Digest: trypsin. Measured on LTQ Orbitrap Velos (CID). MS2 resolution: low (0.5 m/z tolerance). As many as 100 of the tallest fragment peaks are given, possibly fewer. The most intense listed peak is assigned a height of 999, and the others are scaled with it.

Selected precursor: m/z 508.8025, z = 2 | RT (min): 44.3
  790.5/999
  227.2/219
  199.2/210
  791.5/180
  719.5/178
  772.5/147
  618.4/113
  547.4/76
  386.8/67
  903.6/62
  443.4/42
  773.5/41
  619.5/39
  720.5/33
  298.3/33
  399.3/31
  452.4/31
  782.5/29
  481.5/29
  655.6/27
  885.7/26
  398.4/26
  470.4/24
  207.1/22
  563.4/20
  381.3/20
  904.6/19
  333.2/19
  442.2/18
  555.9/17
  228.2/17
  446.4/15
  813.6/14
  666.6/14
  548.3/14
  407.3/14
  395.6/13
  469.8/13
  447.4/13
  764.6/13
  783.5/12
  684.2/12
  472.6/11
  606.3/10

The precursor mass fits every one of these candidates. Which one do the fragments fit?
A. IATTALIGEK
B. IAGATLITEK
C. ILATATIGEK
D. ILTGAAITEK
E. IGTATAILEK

C = ILATATIGEK. Matched fragment ions of the b and y series: 6 for A, 2 for B, 14 for C, 5 for D and 2 for E.

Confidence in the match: 0.99
Fragment annotation:
199.2,a2
227.2,b2
298.3,b3
333.2,y3
386.8,y8-H2O++
399.3,b4
443.4,y9-H2O++
470.4,b5
547.4,y5
548.3,y5 M+1
618.4,y6
619.5,y6 M+1
719.5,y7
720.5,y7 M+1
772.5,y8-H2O
790.5,y8
791.5,y8 M+1
885.7,y9-H2O
903.6,y9
904.6,y9 M+1